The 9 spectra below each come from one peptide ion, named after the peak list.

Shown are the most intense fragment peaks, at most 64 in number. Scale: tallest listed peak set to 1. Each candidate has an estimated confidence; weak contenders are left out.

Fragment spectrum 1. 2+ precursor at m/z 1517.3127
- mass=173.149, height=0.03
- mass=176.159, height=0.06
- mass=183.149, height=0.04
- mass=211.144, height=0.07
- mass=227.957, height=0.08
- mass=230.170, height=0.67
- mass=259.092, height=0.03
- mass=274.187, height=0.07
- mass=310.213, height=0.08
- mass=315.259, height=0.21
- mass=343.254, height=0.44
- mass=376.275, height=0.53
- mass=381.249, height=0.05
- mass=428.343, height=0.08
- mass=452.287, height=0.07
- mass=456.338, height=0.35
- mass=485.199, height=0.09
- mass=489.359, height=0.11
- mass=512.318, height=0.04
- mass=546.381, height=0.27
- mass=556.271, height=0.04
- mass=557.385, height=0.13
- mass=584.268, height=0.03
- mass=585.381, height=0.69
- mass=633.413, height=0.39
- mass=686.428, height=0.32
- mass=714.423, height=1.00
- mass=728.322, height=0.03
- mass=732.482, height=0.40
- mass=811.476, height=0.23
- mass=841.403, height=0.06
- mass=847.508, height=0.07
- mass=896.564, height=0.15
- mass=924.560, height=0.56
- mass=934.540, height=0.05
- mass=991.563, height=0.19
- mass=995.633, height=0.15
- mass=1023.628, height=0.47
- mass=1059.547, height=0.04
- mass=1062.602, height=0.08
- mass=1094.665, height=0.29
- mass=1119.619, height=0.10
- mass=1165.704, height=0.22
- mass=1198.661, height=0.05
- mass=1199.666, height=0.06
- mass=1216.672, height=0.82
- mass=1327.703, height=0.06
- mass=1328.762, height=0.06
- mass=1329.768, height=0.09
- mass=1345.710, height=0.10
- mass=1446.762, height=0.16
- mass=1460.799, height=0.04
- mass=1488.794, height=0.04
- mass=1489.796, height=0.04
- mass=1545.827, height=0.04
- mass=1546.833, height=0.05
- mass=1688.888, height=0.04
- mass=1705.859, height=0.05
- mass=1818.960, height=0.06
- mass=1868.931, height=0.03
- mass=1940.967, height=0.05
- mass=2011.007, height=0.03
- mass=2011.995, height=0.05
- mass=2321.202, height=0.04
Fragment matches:
- y1, 376.275
- y2, 489.359
- y3, 546.381
- y4, 633.413
- y5, 732.482
- y6, 847.508
- y7, 934.540
- y8, 991.563
- y9, 1062.602
- y10, 1119.619
- y11, 1216.672
- y12, 1345.710
- y13, 1446.762
- y14, 1545.827
- y15, 1705.859
- y16, 1868.931
- y18, 2011.007
- b1, 343.254
- b2, 456.338
- b3, 585.381
- b4, 714.423
- b5, 811.476
- b6, 924.560
- b7, 1023.628
- b8, 1094.665
- b9, 1165.704
- b10, 1328.762
- b11, 1488.794
- y11-H2O, 1198.661
- y12-H2O, 1327.703
- a1, 315.259
- a2, 428.343
- a3, 557.385
- a4, 686.428
- a6, 896.564
- a7, 995.633
- a11, 1460.799
- PL-CO internal, 183.149
- PL internal, 211.144
- EE internal, 259.092
- PLV internal, 310.213
- PLVA internal, 381.249
- PLVAA internal, 452.287
- PGAGSD internal, 485.199
- tag ion, 230.170
- y11-H2O 13C, 1199.666
- b10 13C, 1329.768
- b11 13C, 1489.796
- y14 13C, 1546.833
- y18 13C, 2011.995
Proposed sequence: (+229.16)-LLEEPLVAAYC(+57.02)VTEPGAGSDVSGIK(+229.16) - 99%

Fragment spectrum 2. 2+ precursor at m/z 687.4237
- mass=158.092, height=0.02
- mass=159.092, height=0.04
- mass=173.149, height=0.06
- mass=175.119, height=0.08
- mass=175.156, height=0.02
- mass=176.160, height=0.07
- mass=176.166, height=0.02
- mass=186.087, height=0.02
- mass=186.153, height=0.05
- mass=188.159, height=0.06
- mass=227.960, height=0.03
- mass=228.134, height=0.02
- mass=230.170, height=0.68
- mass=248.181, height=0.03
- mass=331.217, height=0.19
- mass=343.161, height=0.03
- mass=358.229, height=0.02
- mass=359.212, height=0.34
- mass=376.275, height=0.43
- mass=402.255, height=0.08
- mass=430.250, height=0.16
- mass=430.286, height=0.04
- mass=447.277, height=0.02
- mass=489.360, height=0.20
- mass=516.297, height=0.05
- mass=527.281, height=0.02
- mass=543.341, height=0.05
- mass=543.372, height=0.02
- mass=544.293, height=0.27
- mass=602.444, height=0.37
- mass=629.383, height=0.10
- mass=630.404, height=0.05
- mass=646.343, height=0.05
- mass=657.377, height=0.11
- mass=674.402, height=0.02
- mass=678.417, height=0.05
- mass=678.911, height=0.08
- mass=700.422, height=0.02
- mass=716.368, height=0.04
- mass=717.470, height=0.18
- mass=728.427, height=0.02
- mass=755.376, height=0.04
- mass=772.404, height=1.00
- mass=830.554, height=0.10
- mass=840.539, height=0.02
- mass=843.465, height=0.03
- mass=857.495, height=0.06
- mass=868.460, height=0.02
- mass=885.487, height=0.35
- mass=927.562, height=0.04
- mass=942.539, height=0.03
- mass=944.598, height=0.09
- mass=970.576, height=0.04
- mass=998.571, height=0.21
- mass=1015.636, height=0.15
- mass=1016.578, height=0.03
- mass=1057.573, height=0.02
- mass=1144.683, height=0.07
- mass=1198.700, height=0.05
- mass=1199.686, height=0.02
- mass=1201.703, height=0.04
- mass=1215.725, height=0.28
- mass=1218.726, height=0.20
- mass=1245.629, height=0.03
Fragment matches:
- y1, 376.275
- y2, 489.360
- y3, 602.444
- y4, 717.470
- y5, 830.554
- y6, 944.598
- y7, 1015.636
- b1, 359.212
- b2, 430.250
- b3, 544.293
- b4, 657.377
- b5, 772.404
- b6, 885.487
- b7, 998.571
- b5-NH3, 755.376
- b6-NH3, 868.460
- a1, 331.217
- a2, 402.255
- a3, 516.297
- a4, 629.383
- a6, 857.495
- a7, 970.576
- precursor-H2O++, 678.417
- precursor-NH3++, 678.911
- AN-CO internal, 158.092
- AN internal, 186.087
- NL internal, 228.134
- NLD internal, 343.161
- tag ion, 230.170
Proposed sequence: (+229.16)-EANLDLIK(+229.16) - 99%

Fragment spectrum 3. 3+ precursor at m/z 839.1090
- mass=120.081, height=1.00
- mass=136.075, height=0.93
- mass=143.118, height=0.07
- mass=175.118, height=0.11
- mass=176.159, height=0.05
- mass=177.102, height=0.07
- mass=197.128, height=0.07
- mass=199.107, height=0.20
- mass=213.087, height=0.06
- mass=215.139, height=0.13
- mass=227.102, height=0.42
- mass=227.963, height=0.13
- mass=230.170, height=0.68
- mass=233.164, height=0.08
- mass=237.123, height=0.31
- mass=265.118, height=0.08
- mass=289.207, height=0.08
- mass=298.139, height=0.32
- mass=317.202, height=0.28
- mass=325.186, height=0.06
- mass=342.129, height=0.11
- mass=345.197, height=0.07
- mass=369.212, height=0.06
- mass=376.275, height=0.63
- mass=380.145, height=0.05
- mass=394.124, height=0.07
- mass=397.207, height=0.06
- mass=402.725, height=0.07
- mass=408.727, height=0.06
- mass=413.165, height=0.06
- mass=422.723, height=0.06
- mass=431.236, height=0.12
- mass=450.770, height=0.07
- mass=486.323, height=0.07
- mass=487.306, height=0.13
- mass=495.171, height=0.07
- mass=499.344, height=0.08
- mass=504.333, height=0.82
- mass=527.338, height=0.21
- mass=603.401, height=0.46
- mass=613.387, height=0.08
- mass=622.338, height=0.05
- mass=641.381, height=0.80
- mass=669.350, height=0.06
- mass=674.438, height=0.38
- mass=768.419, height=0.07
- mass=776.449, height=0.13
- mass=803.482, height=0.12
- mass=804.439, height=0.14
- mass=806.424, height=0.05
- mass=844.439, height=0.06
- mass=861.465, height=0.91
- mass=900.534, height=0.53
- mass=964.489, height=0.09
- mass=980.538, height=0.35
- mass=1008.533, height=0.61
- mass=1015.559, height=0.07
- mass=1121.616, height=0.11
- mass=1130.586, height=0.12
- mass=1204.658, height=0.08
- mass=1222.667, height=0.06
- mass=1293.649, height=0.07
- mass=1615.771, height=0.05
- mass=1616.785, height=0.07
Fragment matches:
- y1, 376.275
- y2, 504.333
- y3, 603.401
- y4, 674.438
- y5, 803.482
- y6, 900.534
- y6++, 450.770
- y7, 1015.559
- y8, 1130.586
- y9, 1293.649
- b1, 317.202
- b3, 527.338
- b4, 641.381
- b5, 804.439
- b6, 861.465
- b7, 1008.533
- b8, 1121.616
- b9, 1222.667
- b12, 1615.771
- y2-H2O, 486.323
- y2-NH3, 487.306
- b6-NH3, 844.439
- b9-H2O, 1204.658
- a1, 289.207
- a3, 499.344
- a4, 613.387
- a5, 776.449
- a7, 980.538
- IT-H2O internal, 197.128
- PE-CO internal, 199.107
- DP internal, 213.087
- IT internal, 215.139
- PE internal, 227.102
- TY-CO internal, 237.123
- TY internal, 265.118
- PEA internal, 298.139
- PLN internal, 325.186
- DPE internal, 342.129
- TYD internal, 380.145
- YDD internal, 394.124
- PEAV internal, 397.207
- DPEA internal, 413.165
- TYDD internal, 495.171
- F immonium, 120.081
- Y immonium, 136.075
- tag ion, 230.170
- b12 13C, 1616.785
Proposed sequence: (+229.16)-SPLNYGFITYDDPEAVQK(+229.16) - 99%

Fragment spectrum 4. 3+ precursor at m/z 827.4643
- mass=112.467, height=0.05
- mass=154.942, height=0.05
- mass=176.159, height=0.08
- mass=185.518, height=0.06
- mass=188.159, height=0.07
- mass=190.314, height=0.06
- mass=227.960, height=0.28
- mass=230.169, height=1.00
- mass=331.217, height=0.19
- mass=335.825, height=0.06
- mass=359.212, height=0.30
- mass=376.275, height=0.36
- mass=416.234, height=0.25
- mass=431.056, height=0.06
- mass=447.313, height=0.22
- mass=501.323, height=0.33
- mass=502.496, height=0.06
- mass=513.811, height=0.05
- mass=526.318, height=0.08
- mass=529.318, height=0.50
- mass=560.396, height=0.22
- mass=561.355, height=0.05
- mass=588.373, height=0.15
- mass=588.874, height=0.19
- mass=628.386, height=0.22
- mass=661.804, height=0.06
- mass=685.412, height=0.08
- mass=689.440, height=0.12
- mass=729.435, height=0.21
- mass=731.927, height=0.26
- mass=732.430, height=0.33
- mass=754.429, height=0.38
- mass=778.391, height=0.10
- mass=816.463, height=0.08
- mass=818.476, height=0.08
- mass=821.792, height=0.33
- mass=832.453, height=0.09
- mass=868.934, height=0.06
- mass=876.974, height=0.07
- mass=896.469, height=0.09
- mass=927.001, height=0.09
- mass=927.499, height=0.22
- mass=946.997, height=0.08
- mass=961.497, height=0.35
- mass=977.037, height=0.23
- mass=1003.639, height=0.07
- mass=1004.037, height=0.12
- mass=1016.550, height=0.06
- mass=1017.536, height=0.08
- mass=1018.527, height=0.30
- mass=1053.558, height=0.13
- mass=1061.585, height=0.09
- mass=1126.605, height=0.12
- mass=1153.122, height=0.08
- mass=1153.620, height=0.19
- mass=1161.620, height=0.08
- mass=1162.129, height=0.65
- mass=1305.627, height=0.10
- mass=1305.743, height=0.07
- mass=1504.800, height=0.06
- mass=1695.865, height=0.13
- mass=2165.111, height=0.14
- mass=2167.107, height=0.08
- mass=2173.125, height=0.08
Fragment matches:
- y1, 376.275
- y2, 447.313
- y3, 560.396
- y4, 689.440
- y5, 818.476
- y6++, 588.373
- y9++, 731.927
- y13++, 927.001
- y16++, 1061.585
- b1, 359.212
- b2, 416.234
- b3, 529.318
- b4, 628.386
- b5, 729.435
- b6, 816.463
- b8, 1018.527
- b11, 1305.627
- b13++, 896.469
- b15++, 1017.536
- a1, 331.217
- a3, 501.323
- precursor-NH3+++, 821.792
- tag ion, 230.169
- y6++ 13C, 588.874
- y9++ 13C, 732.430
Proposed sequence: (+229.16)-EGIVTSSDASEK(+229.16)EEIAK(+229.16) - 99%

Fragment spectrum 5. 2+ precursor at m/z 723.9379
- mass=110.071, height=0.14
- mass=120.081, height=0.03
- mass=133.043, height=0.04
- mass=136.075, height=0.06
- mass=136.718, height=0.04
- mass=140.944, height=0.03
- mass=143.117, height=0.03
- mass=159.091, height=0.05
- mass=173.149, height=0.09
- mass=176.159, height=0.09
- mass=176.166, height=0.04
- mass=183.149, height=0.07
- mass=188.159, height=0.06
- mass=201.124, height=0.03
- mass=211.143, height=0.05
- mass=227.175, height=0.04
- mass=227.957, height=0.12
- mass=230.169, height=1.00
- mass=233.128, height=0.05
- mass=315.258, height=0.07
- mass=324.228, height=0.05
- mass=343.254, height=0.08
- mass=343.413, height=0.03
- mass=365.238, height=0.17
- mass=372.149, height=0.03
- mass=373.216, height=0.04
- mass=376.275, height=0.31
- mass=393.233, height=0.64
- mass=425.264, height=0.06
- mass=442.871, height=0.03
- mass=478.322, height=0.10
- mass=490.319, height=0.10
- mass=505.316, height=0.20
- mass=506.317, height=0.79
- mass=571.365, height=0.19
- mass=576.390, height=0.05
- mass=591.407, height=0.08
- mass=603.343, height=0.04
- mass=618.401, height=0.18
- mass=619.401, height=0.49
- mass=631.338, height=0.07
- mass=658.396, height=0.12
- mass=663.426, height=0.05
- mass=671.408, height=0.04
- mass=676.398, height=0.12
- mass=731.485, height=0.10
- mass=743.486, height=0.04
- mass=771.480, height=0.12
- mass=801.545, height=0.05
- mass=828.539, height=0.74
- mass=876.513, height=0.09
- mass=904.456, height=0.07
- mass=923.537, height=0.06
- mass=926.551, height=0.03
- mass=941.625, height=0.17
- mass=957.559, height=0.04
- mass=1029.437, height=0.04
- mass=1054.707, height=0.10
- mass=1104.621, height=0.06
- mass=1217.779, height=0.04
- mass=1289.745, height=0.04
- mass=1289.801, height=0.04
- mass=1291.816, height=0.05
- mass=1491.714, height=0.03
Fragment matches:
- y1, 376.275
- y2, 490.319
- y3, 676.398
- y5, 876.513
- y7, 1104.621
- b1, 343.254
- b3, 571.365
- b4, 658.396
- b5, 771.480
- b6, 957.559
- a1, 315.258
- a5, 743.486
- W immonium, 159.091
- tag ion, 230.169
Proposed sequence: (+229.16)-LLDSLWNK(+229.16) - 99%

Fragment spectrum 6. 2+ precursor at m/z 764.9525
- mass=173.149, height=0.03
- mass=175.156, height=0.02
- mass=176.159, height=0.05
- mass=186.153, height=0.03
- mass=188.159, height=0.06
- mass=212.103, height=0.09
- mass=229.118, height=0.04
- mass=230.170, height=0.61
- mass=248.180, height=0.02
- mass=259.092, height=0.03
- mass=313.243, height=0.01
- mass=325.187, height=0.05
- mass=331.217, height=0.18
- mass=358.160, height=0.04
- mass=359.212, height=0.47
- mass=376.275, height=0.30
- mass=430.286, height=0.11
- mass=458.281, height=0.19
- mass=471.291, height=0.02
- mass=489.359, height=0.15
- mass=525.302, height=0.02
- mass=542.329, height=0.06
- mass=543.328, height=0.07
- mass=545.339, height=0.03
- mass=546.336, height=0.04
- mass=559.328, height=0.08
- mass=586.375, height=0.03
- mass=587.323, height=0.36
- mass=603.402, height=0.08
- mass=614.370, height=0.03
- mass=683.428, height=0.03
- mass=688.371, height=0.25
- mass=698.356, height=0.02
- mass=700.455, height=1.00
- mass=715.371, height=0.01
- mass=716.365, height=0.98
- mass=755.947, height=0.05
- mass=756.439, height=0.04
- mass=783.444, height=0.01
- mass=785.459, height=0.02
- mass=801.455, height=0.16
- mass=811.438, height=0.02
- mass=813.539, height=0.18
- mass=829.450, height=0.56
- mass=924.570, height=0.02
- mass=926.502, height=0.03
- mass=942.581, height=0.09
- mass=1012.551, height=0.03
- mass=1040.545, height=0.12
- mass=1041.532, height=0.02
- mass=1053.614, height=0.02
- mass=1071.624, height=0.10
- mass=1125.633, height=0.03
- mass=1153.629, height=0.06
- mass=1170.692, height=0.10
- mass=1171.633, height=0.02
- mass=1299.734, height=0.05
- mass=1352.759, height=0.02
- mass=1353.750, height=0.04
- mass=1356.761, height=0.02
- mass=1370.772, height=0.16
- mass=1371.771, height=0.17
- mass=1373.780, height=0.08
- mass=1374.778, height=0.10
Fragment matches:
- y1, 376.275
- y2, 489.359
- y3, 603.402
- y4, 700.455
- y5, 813.539
- y6, 942.581
- y7, 1071.624
- y8, 1170.692
- b1, 359.212
- b2, 458.281
- b3, 587.323
- b4, 716.365
- b5, 829.450
- b6, 926.502
- b7, 1040.545
- b8, 1153.629
- y3-NH3, 586.375
- y4-NH3, 683.428
- y6-H2O, 924.570
- y7-H2O, 1053.614
- b4-H2O, 698.356
- b5-H2O, 811.438
- a1, 331.217
- a2, 430.286
- a3, 559.328
- a4, 688.371
- a5, 801.455
- a7, 1012.551
- a8, 1125.633
- precursor-H2O++, 755.947
- precursor-NH3++, 756.439
- PN internal, 212.103
- VE internal, 229.118
- EE internal, 259.092
- LPN internal, 325.187
- VEE internal, 358.160
- tag ion, 230.170
Proposed sequence: (+229.16)-EVEELPNLK(+229.16) - 99%

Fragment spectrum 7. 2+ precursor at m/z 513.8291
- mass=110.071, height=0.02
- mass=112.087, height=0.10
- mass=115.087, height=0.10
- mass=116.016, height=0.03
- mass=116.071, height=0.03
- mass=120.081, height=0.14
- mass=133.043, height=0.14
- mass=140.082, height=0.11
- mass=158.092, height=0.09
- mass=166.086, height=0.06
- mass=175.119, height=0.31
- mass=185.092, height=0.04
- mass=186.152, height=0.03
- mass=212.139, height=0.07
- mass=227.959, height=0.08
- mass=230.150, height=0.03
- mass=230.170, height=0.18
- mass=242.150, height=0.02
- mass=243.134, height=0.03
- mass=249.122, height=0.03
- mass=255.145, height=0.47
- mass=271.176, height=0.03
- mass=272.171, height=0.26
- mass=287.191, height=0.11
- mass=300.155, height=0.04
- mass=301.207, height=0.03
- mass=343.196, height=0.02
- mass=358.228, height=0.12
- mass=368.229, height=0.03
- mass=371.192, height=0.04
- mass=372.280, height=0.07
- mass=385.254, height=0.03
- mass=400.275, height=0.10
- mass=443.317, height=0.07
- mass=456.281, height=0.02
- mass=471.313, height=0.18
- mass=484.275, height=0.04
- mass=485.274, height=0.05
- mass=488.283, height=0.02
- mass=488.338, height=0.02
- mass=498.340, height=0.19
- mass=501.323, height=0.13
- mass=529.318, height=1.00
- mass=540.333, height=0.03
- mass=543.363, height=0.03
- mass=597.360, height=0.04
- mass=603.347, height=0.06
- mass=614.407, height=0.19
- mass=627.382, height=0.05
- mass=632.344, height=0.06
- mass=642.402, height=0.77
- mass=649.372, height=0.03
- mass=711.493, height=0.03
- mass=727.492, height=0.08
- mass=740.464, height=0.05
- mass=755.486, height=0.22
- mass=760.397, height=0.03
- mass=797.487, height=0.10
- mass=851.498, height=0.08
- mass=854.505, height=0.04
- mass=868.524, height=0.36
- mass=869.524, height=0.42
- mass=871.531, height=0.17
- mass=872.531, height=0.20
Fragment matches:
- y1, 175.119
- y2, 272.171
- y3, 385.254
- y4, 498.340
- y5, 627.382
- y6, 740.464
- b1, 287.191
- b2, 400.275
- b3, 529.318
- b4, 642.402
- b5, 755.486
- y1-NH3, 158.092
- y2-NH3, 255.145
- y3-NH3, 368.229
- a2, 372.280
- a3, 501.323
- a4, 614.407
- a5, 727.492
- LE internal, 243.134
- R-NH3 immonium, 112.087
- tag ion, 230.170
Proposed sequence: (+229.16)-GLEIIPR - 99%

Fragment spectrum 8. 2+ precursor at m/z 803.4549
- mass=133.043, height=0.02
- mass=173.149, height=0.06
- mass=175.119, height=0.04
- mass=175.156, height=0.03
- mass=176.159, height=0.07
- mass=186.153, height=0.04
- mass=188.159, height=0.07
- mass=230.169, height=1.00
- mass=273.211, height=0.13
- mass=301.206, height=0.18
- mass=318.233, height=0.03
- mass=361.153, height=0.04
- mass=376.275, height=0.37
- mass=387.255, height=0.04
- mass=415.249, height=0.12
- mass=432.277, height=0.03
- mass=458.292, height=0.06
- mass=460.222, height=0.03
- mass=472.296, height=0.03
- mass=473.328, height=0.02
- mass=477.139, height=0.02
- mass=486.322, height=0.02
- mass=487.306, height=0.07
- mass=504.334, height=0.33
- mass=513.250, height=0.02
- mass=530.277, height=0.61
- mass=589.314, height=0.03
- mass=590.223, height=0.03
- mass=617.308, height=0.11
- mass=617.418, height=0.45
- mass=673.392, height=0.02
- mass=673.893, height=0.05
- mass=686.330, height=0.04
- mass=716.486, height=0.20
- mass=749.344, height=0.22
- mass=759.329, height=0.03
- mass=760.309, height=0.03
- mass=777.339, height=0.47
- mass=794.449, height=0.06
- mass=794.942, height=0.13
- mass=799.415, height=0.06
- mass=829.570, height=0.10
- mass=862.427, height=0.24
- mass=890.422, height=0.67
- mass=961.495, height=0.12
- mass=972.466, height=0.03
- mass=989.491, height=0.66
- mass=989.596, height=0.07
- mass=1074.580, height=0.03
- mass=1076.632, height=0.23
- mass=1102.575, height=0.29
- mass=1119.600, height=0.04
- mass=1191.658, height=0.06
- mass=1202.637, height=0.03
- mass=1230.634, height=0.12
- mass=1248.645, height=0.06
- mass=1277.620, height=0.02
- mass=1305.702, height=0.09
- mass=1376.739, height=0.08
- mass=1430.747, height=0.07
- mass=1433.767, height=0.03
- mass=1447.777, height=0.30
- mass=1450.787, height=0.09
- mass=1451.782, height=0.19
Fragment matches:
- y1, 376.275
- y2, 504.334
- y3, 617.418
- y4, 716.486
- y5, 829.570
- y6, 989.596
- y7, 1076.632
- y8, 1191.658
- y9, 1305.702
- b1, 301.206
- b2, 415.249
- b3, 530.277
- b4, 617.308
- b5, 777.339
- b6, 890.422
- b7, 989.491
- b8, 1102.575
- b9, 1230.634
- y2-H2O, 486.322
- y2-NH3, 487.306
- b3-NH3, 513.250
- b5-H2O, 759.329
- b5-NH3, 760.309
- b7-NH3, 972.466
- a1, 273.211
- a2, 387.255
- a4, 589.314
- a5, 749.344
- a6, 862.427
- a7, 961.495
- a8, 1074.580
- a9, 1202.637
- precursor-H2O++, 794.449
- precursor-NH3++, 794.942
- SC(+57.02)L internal, 361.153
- SC(+57.02)LV internal, 460.222
- NDSC(+57.02) internal, 477.139
- C(cam) immonium, 133.043
- tag ion, 230.169
Proposed sequence: (+229.16)-ANDSC(+57.02)LVLQK(+229.16) - 99%

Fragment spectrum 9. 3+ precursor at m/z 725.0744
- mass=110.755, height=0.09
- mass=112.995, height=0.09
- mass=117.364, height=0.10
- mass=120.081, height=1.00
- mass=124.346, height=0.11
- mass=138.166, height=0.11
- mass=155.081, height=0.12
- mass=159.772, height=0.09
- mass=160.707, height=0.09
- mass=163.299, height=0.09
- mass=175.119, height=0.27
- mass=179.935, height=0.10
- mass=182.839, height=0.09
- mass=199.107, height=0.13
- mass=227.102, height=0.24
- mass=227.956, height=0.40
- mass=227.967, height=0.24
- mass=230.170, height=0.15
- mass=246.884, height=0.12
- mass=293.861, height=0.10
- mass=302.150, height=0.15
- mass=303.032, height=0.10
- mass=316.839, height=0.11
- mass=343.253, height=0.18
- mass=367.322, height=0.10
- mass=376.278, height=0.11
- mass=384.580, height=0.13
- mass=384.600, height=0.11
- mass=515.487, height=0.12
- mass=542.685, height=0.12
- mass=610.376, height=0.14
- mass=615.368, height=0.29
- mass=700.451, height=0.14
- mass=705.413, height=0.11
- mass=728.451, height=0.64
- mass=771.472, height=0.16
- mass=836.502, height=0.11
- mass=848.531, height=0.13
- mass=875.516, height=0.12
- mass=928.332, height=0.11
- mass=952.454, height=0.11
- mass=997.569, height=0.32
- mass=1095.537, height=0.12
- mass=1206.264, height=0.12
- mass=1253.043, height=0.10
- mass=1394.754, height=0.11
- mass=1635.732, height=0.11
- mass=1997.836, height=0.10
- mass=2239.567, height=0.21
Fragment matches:
- y1, 175.119
- y6, 771.472
- y8, 997.569
- b1, 343.253
- b4, 615.368
- b5, 728.451
- b6, 875.516
- a5, 700.451
- F immonium, 120.081
- tag ion, 230.170
Proposed sequence: (+229.16)-IQSGLFATEPELEQLIR - 90%

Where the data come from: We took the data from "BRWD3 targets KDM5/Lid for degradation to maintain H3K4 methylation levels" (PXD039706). organism=Drosophila melanogaster. Experimental condition: material: embryos; time: 18-24 h after egg laying; extract: anti-HA immunoprecipitation; mixed conditions: BRWD3-HA IP and Oregon-R control IP, 3 replicates each. Protease used: trypsin. MS2 spectra: HCD, acquired on Orbitrap Fusion.